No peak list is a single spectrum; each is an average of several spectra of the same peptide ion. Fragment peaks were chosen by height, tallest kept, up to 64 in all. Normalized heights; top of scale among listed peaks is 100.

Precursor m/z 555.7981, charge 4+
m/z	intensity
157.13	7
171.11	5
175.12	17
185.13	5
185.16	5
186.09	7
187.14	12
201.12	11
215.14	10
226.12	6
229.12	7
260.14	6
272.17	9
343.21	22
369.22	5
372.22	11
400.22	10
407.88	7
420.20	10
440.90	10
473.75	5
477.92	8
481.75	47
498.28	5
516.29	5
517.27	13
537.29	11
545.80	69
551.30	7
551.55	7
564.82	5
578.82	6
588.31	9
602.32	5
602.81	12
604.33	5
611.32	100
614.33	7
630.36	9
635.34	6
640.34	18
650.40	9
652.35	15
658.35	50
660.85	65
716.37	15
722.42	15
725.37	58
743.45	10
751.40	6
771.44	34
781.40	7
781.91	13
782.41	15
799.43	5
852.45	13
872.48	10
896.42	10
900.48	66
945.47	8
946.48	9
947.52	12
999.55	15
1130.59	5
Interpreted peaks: y1 +R 175.12; y2 +P 272.17; y6 799.43; y6^2 400.22; y7^2 +Y 481.75; y8^2 +K 545.80; y9^2 +M 611.32; y9^3 407.88; y10^2 +V 660.85; y10^3 440.90; y11^2 +E 725.37; y12^2 +L 781.91; b6 658.35; b7 +L 771.44; b8 +E 900.48; b9 +V 999.55; b10 +M 1130.59; y4-NH3 498.28; y5-NH3 635.34; y6-NH3 782.41; y7-NH3 945.47; y8-NH3^2 537.29; y9-H2O^2 602.32; y9-NH3^2 602.81; y11-H2O^2 716.37; b6-H2O 640.34; a6 630.36; a7 743.45; a8 872.48; p-H2O^4 551.30; p-NH3^4 551.55; int. TL-CO 187.14; int. LS 201.12; int. TL 215.14; int. EV 229.12; int. MK 260.14
Ranking: {"AERLSTLEVMKYFHSRPR": 0.99}
Mods: none
Formula: C98H158N30O27S
Calculated monoisotopic mass: 2219.1633 Da
Taxon: Escherichia coli
Order not fixed by the main ion series: A1-T6, F13-R16

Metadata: Species sampled: Escherichia coli. Peptide fragmentation: HCD.